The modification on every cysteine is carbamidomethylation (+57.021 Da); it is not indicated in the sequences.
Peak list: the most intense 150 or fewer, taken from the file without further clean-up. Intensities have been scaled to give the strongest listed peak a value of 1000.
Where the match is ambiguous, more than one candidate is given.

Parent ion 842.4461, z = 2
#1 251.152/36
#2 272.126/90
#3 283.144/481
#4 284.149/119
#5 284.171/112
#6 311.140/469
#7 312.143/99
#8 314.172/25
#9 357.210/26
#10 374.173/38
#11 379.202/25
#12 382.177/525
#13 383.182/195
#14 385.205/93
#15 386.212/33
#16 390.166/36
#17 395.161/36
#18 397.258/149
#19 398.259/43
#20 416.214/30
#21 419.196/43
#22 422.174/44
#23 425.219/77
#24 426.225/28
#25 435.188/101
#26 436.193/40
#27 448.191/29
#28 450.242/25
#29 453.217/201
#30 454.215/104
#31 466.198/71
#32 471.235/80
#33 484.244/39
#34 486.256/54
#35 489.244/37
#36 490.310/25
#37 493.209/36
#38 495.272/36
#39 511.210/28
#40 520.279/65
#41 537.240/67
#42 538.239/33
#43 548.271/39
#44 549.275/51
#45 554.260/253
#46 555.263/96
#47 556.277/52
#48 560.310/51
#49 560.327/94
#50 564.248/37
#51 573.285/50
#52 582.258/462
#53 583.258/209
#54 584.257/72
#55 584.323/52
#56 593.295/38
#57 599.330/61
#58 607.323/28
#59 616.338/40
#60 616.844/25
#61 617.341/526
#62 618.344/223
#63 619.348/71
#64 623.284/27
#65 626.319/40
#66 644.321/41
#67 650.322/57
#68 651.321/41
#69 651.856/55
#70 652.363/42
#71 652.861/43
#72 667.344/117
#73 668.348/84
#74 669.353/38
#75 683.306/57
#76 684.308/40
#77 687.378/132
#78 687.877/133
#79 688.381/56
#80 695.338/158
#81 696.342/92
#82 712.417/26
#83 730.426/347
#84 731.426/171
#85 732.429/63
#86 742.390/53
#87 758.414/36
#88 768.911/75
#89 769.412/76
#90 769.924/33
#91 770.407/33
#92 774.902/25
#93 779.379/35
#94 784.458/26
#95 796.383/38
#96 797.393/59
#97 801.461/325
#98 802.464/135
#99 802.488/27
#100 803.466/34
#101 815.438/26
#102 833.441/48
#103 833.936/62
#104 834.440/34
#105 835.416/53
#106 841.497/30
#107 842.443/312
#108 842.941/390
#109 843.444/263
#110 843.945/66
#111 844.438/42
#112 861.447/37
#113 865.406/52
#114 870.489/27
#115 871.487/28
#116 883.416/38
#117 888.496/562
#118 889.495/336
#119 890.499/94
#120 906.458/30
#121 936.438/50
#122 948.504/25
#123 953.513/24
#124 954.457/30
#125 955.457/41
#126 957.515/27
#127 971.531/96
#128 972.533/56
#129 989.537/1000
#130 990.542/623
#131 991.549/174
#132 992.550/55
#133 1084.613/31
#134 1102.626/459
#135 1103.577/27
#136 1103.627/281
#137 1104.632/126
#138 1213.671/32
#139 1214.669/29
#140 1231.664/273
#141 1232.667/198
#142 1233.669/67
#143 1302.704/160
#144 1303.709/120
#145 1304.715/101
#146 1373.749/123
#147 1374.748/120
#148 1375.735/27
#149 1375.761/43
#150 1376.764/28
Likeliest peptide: FYAAEITSAIGYLHK
How sure: almost certain
Modified residues: none
Calculated mass: 1682.8668 Da
Precursor error: +6.4 ppm
Bonds covered: 13 of 14
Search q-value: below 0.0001
Observed mass: 1682.878 Da
What each peak is: 284.171: y2 +HK, 397.258: y3 +L, 560.327: y4 +Y, 617.341: y5 +G, 730.426: y6 +I, 801.461: y7 +A, 888.496: y8 +S, 989.537: y9 +T, 495.272: y9++, 1102.626: y10 +I, 1231.664: y11 +E, 616.338: y11++, 1302.704: y12 +A, 651.856: y12++, 1373.749: y13 +A, 687.378: y13++, 768.911: y14++ +Y, 311.140: b2 +FY, 382.177: b3 +A, 453.217: b4 +A, 582.258: b5 +E, 695.338: b6 +I, 796.383: b7 +T, 883.416: b8 +S, 954.457: b9 +A, 870.489: y8-H2O, 971.531: y9-H2O, 1084.613: y10-H2O, 1213.671: y11-H2O, 607.323: y11-H2O++, 564.248: b5-H2O, 865.406: b8-H2O, 936.438: b9-H2O, 283.144: a2, 425.219: a4, 554.260: a5, 667.344: a6, 833.441: precursor-H2O++, 833.936: precursor-NH3++, 842.443: precursor++, 251.152: int(LH), 272.126: int(AAE), 314.172: int(AEI), 435.188: int(YAAE), 471.235: int(GYLH), 284.149: a2 13C, 312.143: b2 13C, 383.182: b3 13C, 398.259: y3 13C, 426.225: a4 13C, 436.193: int(YAAE) 13C, 555.263: a5 13C, 583.258: b5 13C, 584.257: b5 13C2, 616.844: y11++ 13C, 618.344: y5 13C, 619.348: y5 13C2, 652.363: y12++ 13C, 652.861: y12++ 13C2, 668.348: a6 13C, 669.353: a6 13C2, 687.877: y13++ 13C, 688.381: y13++ 13C2, 696.342: b6 13C, 731.426: y6 13C, 732.429: y6 13C2, 769.412: y14++ 13C, 802.464: y7 13C, 803.466: y7 13C2, 834.440: precursor-NH3++ 13C, 842.941: precursor++ 13C, 843.444: precursor++ 13C2, 843.945: precursor++ 13C3, 871.487: y8-H2O 13C, 889.495: y8 13C, 890.499: y8 13C2, 972.533: y9-H2O 13C, 990.542: y9 13C, 991.549: y9 13C2, 992.550: y9 13C3, 1103.627: y10 13C, 1104.632: y10 13C2, 1214.669: y11-H2O 13C, 1232.667: y11 13C, 1233.669: y11 13C2, 1303.709: y12 13C, 1304.715: y12 13C2, 1374.748: y13 13C, 1375.761: y13 13C2, 1376.764: y13 13C3

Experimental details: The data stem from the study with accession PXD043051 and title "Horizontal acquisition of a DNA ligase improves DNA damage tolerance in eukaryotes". This one is from Adineta vaga. Sample details: material: whole animal soluble protein extract. Proteins were digested with trypsin. MS instrument: timsTOF Pro.